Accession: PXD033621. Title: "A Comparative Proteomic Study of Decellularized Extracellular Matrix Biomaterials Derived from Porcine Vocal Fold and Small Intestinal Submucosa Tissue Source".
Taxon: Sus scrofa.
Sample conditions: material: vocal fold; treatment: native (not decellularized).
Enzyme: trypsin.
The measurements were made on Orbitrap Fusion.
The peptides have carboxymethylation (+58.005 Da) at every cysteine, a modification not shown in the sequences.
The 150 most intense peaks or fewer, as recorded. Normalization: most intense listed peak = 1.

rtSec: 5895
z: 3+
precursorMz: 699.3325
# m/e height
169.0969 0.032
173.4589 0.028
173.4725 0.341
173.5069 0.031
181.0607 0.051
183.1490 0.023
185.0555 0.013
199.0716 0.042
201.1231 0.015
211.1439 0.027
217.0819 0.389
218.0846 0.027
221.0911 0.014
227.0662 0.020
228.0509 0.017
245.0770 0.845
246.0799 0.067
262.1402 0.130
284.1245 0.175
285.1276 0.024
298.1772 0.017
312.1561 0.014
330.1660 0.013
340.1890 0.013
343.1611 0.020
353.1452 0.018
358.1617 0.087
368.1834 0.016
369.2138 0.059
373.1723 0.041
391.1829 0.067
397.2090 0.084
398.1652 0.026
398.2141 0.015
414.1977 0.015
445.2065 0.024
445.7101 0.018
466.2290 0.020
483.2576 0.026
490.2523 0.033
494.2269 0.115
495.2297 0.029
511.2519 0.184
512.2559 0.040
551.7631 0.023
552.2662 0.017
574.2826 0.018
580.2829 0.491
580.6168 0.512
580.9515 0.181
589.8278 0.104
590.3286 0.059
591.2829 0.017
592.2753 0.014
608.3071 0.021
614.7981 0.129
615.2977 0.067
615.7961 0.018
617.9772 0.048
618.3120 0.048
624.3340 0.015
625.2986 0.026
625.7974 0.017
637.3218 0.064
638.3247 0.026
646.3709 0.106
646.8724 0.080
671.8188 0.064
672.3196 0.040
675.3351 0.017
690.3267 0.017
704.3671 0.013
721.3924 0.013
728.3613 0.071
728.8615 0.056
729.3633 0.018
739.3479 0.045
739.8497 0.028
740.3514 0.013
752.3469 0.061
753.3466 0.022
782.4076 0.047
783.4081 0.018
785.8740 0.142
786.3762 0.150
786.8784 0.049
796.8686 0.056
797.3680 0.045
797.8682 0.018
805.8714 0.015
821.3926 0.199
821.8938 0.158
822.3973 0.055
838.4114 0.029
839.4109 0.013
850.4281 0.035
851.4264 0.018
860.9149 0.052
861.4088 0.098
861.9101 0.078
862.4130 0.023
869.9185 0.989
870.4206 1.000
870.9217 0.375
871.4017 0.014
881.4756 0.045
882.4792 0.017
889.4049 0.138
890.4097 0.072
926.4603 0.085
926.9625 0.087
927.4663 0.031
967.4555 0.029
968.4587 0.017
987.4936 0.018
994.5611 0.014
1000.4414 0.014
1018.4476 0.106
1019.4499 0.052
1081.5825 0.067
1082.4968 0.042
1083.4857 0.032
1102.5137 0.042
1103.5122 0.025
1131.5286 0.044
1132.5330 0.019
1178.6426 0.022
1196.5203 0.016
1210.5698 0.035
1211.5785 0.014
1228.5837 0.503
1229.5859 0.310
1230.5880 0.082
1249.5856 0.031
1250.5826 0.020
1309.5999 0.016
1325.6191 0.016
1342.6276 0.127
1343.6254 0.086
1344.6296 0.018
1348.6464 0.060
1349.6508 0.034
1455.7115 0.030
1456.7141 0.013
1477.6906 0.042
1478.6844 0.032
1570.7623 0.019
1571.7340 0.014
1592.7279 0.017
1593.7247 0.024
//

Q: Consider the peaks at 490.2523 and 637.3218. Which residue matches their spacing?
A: The difference is 147.0695, which corresponds to phenylalanine (F), residue mass 147.0684.

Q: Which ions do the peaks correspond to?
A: {"262.14": "y2+", "391.18": "y3+", "490.25": "y4+", "637.32": "y5+", "752.35": "y6+", "889.40": "y7+", "445.21": "y7++", "1018.45": "y8+", "1131.53": "y9+", "1228.58": "y10+", "614.80": "y10++", "1342.63": "y11+", "671.82": "y11++", "1455.71": "y12+", "728.36": "y12++", "785.87": "y13++", "821.39": "y14++", "869.92": "y15++", "580.28": "y15+++", "926.46": "y16++", "617.98": "y16+++", "245.08": "b2+", "358.16": "b3+", "373.17": "y3-H2O+", "871.40": "y7-H2O+", "1000.44": "y8-H2O+", "1210.57": "y10-H2O+", "860.91": "y15-H2O++", "861.41": "y15-NH3++", "227.07": "b2-H2O+", "217.08": "a2+", "330.17": "a3+", "169.10": "PA internal", "183.15": "LP-CO internal", "211.14": "LP internal", "284.12": "PAD internal", "340.19": "ELP internal", "343.16": "DLN internal", "397.21": "LPAD internal", "414.20": "ADLN internal", "511.25": "PADLN internal", "592.28": "PLEHD internal", "608.31": "PADLNP internal", "218.08": "a2+ 13C", "246.08": "b2+ 13C", "285.13": "PAD internal 13C", "398.21": "LPAD internal 13C", "445.71": "y7++ 13C", "512.26": "PADLN internal 13C", "580.62": "y15+++ 13C", "580.95": "y15+++ 13C2", "615.30": "y10++ 13C", "615.80": "y10++ 13C2", "618.31": "y16+++ 13C", "638.32": "y5+ 13C", "672.32": "y11++ 13C", "728.86": "y12++ 13C", "729.36": "y12++ 13C2", "753.35": "y6+ 13C", "786.38": "y13++ 13C", "786.88": "y13++ 13C2", "821.89": "y14++ 13C", "822.40": "y14++ 13C2", "861.91": "y15-NH3++ 13C", "862.41": "y15-NH3++ 13C2", "870.42": "y15++ 13C", "870.92": "y15++ 13C2", "890.41": "y7+ 13C", "926.96": "y16++ 13C", "927.47": "y16++ 13C2", "1019.45": "y8+ 13C", "1132.53": "y9+ 13C", "1211.58": "y10-H2O+ 13C", "1229.59": "y10+ 13C", "1230.59": "y10+ 13C2", "1343.63": "y11+ 13C", "1344.63": "y11+ 13C2", "1456.71": "y12+ 13C"}

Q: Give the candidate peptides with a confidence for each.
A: DELPADLNPLEHDFVEDK (secure)